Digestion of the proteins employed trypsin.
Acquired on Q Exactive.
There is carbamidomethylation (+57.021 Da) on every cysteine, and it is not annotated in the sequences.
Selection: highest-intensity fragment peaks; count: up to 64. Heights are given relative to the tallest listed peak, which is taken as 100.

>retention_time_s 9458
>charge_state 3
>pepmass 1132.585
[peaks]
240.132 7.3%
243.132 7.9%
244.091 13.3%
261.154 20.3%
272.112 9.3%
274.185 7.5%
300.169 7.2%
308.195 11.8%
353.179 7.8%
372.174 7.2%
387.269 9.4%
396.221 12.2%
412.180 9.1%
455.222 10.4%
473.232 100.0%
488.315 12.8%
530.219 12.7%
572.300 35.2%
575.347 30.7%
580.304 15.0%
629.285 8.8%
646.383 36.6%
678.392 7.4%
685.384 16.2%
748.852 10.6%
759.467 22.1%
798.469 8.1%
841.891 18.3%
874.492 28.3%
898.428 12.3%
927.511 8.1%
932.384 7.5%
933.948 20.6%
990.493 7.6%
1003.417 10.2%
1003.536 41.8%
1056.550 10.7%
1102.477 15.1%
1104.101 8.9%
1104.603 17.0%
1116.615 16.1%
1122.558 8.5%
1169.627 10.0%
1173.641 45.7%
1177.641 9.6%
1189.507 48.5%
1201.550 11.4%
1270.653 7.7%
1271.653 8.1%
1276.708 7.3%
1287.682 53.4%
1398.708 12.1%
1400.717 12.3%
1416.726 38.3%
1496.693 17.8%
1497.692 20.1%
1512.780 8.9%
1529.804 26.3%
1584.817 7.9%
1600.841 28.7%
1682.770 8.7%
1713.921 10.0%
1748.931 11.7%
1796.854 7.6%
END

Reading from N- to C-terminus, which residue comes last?
The residue is arginine (R).

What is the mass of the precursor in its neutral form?
Mass (neutral) 3394.733 Da, computed as (m/z − 1.00728) × 3.

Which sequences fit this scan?
GADMSVVNDKGDPPLWLALENGLEDIASTLVR - 90%

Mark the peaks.
- 243.13: int. LE
- 244.09: b3
- 274.19: y2
- 300.17: int. LW
- 308.20: int. PPL
- 387.27: y3
- 488.32: y4
- 575.35: y5
- 646.38: y6
- 678.39: int. PPLWLA
- 748.85: b15++
- 759.47: y7
- 841.89: b16++
- 874.49: y8
- 898.43: b17++
- 933.95: b18++
- 990.49: b19++
- 1003.54: y9
- 1104.10: y20++
- 1104.60: y20++ isotope
- 1116.62: y10
- 1173.64: y11
- 1189.51: b12
- 1270.65: y12-NH3
- 1271.65: y12-NH3 isotope
- 1287.68: y12
- 1398.71: y13-H2O
- 1416.73: y13
- 1496.69: b15
- 1497.69: b15 isotope
- 1512.78: y14-NH3
- 1529.80: y14
- 1600.84: y15
- 1682.77: b16
- 1713.92: y16

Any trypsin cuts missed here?
Missed sites: 1, after K10.

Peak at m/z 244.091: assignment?
m/z 244.091 represents b3, namely the first 3 residues (GAD), charge 1+.

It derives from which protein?
Ankyrin repeat and FYVE domain containing 1 (ANKFY1, A0A671U098), residues 676 to 707.

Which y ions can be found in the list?
y2, y3, y4, y5, y6, y7, y8, y9, y10, y11, y12, y13, y14, y15, y16 and y20.